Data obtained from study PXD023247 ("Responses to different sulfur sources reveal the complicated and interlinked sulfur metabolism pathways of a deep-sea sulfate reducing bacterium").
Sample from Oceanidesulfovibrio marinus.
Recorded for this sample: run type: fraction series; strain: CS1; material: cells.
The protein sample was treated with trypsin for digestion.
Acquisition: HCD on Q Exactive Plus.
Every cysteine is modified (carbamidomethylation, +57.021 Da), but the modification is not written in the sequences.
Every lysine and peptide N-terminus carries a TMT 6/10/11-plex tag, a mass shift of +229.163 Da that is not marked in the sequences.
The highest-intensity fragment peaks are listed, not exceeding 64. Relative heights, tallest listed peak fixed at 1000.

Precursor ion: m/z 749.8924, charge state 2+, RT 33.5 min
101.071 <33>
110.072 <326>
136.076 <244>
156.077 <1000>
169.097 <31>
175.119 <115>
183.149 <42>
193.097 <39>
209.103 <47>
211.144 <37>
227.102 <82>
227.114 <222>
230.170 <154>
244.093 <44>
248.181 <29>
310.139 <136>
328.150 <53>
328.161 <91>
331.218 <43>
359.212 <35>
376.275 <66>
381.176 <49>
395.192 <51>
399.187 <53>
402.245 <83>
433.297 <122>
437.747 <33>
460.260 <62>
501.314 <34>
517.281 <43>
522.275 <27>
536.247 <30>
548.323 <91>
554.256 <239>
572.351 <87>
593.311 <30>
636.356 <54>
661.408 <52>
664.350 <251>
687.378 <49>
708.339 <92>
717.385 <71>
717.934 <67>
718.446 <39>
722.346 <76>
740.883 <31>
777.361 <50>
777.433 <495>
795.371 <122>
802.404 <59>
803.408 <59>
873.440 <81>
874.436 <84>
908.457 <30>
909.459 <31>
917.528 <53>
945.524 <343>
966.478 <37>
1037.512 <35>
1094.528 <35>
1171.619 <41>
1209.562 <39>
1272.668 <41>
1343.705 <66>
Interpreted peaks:
110.072 → imm(H)
156.077 → y1
169.097 → PA internal
183.149 → LP-28 internal
209.103 → y2-18
211.144 → LP internal
227.102 → PE internal
227.114 → y2
230.170 → tag ion
310.139 → PET-18 internal
328.150 → PET internal
328.161 → y3
331.218 → b1
395.192 → PAPE internal
399.187 → APET internal
460.260 → b2
517.281 → b3
536.247 → y5-18
554.256 → y5
636.356 → a4
664.350 → b4
722.346 → y7
740.883 → precursor-18(2+)
777.433 → b5
917.528 → a7
945.524 → b7
1171.619 → b9
1272.668 → b10
1343.705 → b11
Rank 1: TEGFLPAPETAH
Estimated confidence: 99%
PTMs: only the fixed ones
Chemical formula: C65[13C]4H104N15[15N]O21
Mass error: +2.4 ppm
Cleavages seen: 9 of 11
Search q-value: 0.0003
Measured neutral mass: 1497.770 Da
Stretches of unproven order: P6-A7, P8-E9